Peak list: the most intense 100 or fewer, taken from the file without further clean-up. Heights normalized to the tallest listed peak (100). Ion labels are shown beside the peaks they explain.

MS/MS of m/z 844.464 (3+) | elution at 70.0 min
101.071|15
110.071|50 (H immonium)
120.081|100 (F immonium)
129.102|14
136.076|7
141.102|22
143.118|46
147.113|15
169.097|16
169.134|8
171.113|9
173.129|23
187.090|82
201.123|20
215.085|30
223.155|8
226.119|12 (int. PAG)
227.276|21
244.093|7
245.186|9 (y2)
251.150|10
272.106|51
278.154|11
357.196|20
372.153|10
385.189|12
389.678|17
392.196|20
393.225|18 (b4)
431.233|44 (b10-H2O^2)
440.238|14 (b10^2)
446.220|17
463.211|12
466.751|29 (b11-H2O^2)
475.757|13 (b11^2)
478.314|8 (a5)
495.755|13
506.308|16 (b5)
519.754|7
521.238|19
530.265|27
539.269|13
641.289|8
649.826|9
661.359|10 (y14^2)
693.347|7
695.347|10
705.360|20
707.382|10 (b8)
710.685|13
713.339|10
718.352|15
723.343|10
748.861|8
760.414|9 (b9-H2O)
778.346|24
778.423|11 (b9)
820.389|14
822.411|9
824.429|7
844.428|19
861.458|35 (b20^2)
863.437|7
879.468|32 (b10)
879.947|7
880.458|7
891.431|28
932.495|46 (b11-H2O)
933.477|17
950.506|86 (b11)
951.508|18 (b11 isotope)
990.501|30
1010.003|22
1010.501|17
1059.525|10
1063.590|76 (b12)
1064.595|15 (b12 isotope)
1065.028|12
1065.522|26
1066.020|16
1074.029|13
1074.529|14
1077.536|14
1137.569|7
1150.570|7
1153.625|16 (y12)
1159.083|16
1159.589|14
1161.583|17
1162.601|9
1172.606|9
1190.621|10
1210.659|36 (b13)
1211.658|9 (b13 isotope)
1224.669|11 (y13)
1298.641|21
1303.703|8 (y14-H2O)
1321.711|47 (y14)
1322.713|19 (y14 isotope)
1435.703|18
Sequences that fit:
  AIAHLGGSATAIFPAGGATGEHLVSLL | very strong, 99%
PTMs: none | Explained intensity: 41% | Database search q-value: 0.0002 | Observed mass: 2530.370 Da | Termini: one end was not made by the enzyme | Residues whose order the peaks leave open: A1-H4, G6-S8, G16-G20, E21-S25

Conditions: The proteins were cleaved with trypsin. Precursor fragmentation: HCD.